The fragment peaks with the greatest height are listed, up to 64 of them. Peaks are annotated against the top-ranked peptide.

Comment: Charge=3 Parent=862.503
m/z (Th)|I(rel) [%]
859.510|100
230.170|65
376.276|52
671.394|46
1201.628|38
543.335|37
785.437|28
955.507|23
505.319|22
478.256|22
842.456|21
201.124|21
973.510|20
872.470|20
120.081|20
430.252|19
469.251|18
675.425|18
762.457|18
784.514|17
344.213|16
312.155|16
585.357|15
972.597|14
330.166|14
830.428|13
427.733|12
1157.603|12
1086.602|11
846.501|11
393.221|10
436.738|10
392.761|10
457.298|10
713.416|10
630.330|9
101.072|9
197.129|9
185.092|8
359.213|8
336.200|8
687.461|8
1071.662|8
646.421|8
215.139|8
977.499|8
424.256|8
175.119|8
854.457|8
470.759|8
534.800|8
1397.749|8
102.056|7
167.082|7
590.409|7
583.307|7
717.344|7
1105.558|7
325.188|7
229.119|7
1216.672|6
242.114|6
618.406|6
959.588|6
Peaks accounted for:
101.072 imm(Q)
102.056 imm(E)
167.082 int PS-H2O
185.092 int PS
197.129 int TL-H2O
201.124 int TV
215.139 int TL
229.119 int LD
230.170 whole tag
242.114 int PSG
312.155 int TLD-H2O
330.166 int TLD
359.213 b1
376.276 y1
430.252 b2
505.319 y2
543.335 b3
618.406 y3
671.394 b4
675.425 y4
762.457 y5
785.437 b5
854.457 b6-H2O
859.510 y6
872.470 b6
955.507 b7-H2O
972.597 y7
973.510 b7
1071.662 y8
1086.602 b8
1201.628 b9
1397.749 b11-H2O
Best candidate: (tmt)-EALQNSTLDITVVLPSGLEK(tmt), firm, 99%
Elemental formula: C109[13C]8H199N25[15N]2O37; Monoisotopic mass: 2584.4729 Da; Explained intensity: 66%; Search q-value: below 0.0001; Species: Mus musculus; Residues whose order the peaks leave open: I10-V12
Probably co-isolated: (tmt)-NLQQEISDLTEQIAEGGK(tmt)R (3+), giving y1 175.119, b2 457.298, b3 585.357, y4 646.421, b4 713.416, b5 842.456, y6 846.501, y7 959.588, b8 1157.603

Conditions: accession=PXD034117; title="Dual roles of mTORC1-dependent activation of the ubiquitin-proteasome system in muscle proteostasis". This sample is of Mus musculus origin. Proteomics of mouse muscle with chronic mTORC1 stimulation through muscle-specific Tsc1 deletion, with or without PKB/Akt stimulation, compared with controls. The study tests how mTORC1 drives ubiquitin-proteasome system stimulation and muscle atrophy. Experimental condition: material: skeletal muscle. Digestion was done with trypsin. Instrument for these spectra: Q Exactive HF.